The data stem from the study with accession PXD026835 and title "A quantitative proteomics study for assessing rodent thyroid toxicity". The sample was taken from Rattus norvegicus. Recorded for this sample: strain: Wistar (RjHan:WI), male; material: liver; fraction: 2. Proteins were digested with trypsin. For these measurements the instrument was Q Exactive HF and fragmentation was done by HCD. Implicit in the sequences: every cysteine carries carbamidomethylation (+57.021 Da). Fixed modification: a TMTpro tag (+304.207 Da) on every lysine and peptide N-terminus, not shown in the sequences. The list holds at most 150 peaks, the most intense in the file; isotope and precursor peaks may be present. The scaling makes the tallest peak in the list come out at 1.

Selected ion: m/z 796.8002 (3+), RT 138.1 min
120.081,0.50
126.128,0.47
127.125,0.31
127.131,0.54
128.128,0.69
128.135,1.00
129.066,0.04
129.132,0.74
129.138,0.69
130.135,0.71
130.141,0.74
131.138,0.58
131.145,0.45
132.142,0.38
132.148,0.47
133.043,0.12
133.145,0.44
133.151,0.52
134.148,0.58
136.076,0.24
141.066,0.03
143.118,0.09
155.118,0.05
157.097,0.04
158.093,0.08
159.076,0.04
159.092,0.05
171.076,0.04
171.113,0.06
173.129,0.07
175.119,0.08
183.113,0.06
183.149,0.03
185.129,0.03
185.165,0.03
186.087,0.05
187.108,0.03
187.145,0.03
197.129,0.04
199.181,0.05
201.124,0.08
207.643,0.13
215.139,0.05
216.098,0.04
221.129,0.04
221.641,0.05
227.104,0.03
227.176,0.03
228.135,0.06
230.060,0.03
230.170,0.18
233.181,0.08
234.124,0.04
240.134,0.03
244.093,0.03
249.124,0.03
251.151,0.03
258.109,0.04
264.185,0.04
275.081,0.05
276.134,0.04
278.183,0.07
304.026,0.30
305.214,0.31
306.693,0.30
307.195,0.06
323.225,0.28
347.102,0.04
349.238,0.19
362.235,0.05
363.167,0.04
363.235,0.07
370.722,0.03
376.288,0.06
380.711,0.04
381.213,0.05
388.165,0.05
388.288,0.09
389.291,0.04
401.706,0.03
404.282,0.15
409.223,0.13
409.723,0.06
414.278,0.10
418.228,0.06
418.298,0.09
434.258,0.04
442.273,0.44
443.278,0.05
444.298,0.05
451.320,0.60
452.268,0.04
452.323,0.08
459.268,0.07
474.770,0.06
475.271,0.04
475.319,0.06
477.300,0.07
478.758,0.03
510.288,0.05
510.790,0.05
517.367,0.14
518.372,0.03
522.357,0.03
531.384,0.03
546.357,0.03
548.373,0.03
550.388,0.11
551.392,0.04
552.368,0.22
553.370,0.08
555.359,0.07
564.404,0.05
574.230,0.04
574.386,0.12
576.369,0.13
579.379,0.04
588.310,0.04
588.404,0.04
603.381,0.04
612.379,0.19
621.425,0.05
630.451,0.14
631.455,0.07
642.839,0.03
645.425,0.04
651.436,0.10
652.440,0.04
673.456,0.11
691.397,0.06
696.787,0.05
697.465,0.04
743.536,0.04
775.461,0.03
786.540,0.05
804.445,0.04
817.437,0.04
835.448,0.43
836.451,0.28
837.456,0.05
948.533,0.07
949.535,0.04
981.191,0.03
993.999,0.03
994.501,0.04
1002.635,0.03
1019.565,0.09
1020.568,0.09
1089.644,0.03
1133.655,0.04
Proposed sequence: VAVVITSDITVDSSFVK
Confidence in the match: secure, 99%
Mods: only the fixed ones
Chemical formula: C96[13C]14H184N20[15N]4O33
Error: -0.9 ppm
Explained intensity: 57%
Backbone bonds with an ion: 8 of 16
Protein: Microsomal triglyceride transfer protein large subunit (Mttp, D4A1W8)
Location: 782-798
Order taken from the database: T6-D8, I9-F15
What each peak is: 451.320 = y1; 550.388 = y2; 404.282 = b1; 475.319 = b2; 574.386 = b3; 673.456 = b4; 786.540 = b5; 1089.644 = b8; 948.533 = y15-H2O++; 376.288 = a1; 120.081 = immonium F; 305.214 = cleaved tag; 126.128 = reporter ion; 127.125 = reporter ion; 127.131 = reporter ion; 128.128 = reporter ion; 128.135 = reporter ion; 129.132 = reporter ion; 129.138 = reporter ion; 130.135 = reporter ion; 130.141 = reporter ion; 131.138 = reporter ion; 131.145 = reporter ion; 132.142 = reporter ion; 132.148 = reporter ion; 133.145 = reporter ion; 133.151 = reporter ion; 134.148 = reporter ion; 452.323 = y1 M+1; 551.392 = y2 M+1